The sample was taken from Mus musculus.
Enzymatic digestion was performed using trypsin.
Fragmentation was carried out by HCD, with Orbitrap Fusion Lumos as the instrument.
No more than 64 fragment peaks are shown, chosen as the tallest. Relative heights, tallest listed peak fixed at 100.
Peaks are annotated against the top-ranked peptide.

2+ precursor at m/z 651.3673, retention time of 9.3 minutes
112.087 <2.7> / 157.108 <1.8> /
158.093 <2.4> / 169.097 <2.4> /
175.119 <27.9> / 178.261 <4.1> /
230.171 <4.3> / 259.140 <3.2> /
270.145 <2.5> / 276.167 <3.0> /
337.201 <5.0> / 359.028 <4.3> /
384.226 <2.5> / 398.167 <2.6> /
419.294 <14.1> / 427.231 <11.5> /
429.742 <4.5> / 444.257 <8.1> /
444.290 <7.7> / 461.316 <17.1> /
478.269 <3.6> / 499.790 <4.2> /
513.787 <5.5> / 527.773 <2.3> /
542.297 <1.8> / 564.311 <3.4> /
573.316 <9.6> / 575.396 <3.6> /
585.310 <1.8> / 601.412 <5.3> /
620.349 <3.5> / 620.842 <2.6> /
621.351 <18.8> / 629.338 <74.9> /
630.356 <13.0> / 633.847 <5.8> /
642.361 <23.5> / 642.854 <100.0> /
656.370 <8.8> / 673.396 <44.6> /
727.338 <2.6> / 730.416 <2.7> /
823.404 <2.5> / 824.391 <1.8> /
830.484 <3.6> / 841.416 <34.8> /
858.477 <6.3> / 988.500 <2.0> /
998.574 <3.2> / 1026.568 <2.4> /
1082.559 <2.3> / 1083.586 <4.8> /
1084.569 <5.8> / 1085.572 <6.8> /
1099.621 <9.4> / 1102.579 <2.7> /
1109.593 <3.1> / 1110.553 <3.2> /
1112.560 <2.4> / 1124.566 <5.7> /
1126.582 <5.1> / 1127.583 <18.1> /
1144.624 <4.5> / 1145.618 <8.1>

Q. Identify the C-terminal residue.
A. R, arginine.

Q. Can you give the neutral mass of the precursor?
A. The neutral mass is 1300.720 Da, from (m/z − 1.00728) × 2.

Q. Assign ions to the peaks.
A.
y1	175.119
y2	276.167
y4	444.257
y6	629.338
y8	841.416
b1	461.316
b3	673.396
b4	730.416
b5	858.477
b5²⁺	429.742
b6²⁺	478.269
b7	1026.568
b7²⁺	513.787
b8²⁺	564.311
y1-H2O	157.108
y1-NH3	158.093
y2-NH3	259.140
y4-NH3	427.231
y7-NH3	727.338
y8-H2O	823.404
y8-NH3	824.391
b3-NH3	656.370
a5	830.484
a7	998.574
parent-H2O²⁺	642.361
parent-NH3²⁺	642.854
int(PA)	169.097
int(PAT)	270.145
int(PDGQ)	398.167
imm(R-NH3)	112.087

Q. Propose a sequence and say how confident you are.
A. [TMTpro]-RPDGQPATR (very strong)

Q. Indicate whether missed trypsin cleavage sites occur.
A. No missed sites.

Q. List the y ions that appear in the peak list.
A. y1, y2, y4, y6 and y8.

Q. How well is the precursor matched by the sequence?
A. theoretical_mz=651.3659; error=+2.2 ppm.

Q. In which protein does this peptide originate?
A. Basement membrane-specific heparan sulfate proteoglycan core protein (Hspg2, Q05793), residues 1066 to 1074.